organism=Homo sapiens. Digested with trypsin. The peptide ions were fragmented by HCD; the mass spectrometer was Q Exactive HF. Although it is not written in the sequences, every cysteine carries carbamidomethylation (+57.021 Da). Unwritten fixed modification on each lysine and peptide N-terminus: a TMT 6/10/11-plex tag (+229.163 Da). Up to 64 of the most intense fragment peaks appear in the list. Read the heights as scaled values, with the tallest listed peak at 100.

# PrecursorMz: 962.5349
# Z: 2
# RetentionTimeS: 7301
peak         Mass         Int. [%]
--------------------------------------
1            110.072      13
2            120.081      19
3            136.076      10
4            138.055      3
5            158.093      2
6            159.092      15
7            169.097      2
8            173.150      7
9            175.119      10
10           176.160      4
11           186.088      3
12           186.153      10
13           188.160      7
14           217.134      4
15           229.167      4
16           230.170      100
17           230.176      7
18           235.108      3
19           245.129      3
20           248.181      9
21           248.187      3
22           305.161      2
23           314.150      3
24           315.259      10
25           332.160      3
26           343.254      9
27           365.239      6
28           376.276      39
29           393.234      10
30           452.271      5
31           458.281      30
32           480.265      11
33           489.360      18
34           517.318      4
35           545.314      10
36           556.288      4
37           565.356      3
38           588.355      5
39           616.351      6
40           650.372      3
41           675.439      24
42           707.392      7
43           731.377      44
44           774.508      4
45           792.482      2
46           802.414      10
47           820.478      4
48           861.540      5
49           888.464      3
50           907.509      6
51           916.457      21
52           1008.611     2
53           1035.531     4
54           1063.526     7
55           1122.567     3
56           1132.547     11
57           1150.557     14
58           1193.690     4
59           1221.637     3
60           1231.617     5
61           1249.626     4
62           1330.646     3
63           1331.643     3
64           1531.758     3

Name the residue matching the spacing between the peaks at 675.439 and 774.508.
The two peaks differ by 99.069; this matches valine (V), residue mass 99.068.

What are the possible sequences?
1. LDSADANFSVWIK (confidence 0.99)

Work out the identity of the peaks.
mz,ion
120.081,immonium F
158.093,int(AN-CO)
159.092,immonium W
186.088,int(AN)
230.170,intact tag
235.108,int(FS)
315.259,a1
343.254,b1
376.276,y1
458.281,b2
489.360,y2
517.318,a3
545.314,b3
588.355,a4
616.351,b4
675.439,y3
731.377,b5
774.508,y4
802.414,b6
861.540,y5
888.464,a7
916.457,b7
1008.611,y6
1035.531,a8
1063.526,b8
1122.567,a9
1132.547,b9-H2O
1150.557,b9
1193.690,y8
1221.637,a10
1231.617,b10-H2O
1249.626,b10
1531.758,b12-NH3

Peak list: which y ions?
y1, y2, y3, y4, y5, y6 and y8.